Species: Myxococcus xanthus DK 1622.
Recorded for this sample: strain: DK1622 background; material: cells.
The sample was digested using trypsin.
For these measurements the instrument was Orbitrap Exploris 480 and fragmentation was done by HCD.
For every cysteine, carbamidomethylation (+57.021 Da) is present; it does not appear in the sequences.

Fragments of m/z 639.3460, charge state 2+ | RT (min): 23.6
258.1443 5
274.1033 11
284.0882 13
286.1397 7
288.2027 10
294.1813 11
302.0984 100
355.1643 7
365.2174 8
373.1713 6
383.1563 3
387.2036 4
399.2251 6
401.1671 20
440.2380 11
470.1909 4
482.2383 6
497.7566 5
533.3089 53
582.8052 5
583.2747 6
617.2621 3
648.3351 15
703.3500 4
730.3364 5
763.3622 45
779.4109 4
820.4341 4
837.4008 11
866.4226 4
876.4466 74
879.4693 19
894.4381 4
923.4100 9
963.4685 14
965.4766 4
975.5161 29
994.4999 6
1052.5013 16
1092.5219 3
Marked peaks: y7 = 879.4693 | y7++ = 440.2380 | y2 = 288.2027 | y8 = 994.4999 | b4 = 399.2251 | y10++ = 582.8052 | y8++ = 497.7566
Suggested sequence: IGIDPLEHDIR
P(correct): 90%
Modified residues: none; Theoretical neutral mass: 1276.6776 Da; Precursor error: -0.1 ppm; Explained intensity: 11%; Bond coverage: 4 of 10; Protein: Glycine--tRNA ligase alpha subunit (glyQ, Q1D7S0); Precursor neutral mass: 1276.677 Da
Likely co-fragmented peptide: DGEVLDDPAAFK, 2+, precursor 638.81. Ions: y2 = 294.1813 | b3 = 302.0984 | y3 = 365.2174 | b4 = 401.1671 | y5 = 533.3089 | y6 = 648.3351 | y7 = 763.3622 | y8 = 876.4466 | y9 = 975.5161